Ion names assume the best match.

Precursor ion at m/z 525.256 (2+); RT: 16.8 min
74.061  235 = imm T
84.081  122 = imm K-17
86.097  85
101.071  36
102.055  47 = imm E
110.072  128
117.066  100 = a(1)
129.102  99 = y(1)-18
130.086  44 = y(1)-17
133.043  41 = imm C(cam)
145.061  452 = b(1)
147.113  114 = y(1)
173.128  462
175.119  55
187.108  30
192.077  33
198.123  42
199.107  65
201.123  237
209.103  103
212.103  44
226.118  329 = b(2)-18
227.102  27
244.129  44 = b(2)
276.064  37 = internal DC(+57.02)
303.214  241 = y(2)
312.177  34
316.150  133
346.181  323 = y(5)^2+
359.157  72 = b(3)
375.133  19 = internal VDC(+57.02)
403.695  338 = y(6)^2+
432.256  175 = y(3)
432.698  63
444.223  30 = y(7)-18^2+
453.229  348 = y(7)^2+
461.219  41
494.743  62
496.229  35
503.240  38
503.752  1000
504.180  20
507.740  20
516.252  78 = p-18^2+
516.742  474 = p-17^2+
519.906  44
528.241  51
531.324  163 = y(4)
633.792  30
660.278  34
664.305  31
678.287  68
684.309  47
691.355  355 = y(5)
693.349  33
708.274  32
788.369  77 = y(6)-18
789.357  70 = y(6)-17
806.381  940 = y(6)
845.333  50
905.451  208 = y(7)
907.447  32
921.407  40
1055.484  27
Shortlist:
#1 (+43.01)-TVDC(+57.02)VERK (confidence 99%)
Mods: carbamylation on the N-terminus and carbamidomethylation on C4; Theoretical neutral mass: 1048.4971 Da; From protein: Pleckstrin homology-like domain family A member 1 (PHLDA1, Q8WV24); Protein's organism: Homo sapiens

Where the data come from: Organism(s): Homo sapiens. Digestion: trypsin. Precursor fragmentation: HCD.